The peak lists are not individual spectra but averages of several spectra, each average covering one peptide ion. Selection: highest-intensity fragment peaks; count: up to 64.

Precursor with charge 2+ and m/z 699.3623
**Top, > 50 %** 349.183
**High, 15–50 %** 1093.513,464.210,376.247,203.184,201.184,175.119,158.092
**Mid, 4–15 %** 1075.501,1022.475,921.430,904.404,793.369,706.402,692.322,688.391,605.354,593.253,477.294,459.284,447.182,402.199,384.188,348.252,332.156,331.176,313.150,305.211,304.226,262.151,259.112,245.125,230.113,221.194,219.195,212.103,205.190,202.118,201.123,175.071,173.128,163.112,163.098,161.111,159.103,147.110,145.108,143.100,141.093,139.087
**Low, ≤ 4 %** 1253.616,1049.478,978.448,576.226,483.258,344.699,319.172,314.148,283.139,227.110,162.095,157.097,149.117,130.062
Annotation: 158.092: y1-NH3; 173.128: int(TV-CO); 175.071: int(SS); 175.119: y1; 201.123: int(TV); 202.118: int(TQ-CO); 212.103: int(TQ-H2O); 230.113: int(TQ); 245.125: y2-NH3; 262.151: y2; 305.211: intact tag; 331.176: y3-H2O; 332.156: y3-NH3; 348.252: a1; 349.183: y3; 376.247: b1; 447.182: y4-NH3; 459.284: b2-H2O; 464.210: y4; 477.294: b2; 576.226: y5-NH3; 593.253: y5; 605.354: b3; 688.391: b4-H2O; 692.322: y6; 706.402: b4; 793.369: y7; 904.404: y8-NH3; 921.430: y8; 1022.475: y9
Best hit: [iTRAQ8plex]-ATQTVEDSSR
Match probability: 99%
PTMs: an iTRAQ 8-plex tag on the N-terminus; Source protein: Photosystem II reaction center protein H (psbH, P56780); Protein's organism: Arabidopsis thaliana; Residues the ladder does not order: none

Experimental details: Organism of origin: Arabidopsis thaliana. Peptides were fragmented with HCD.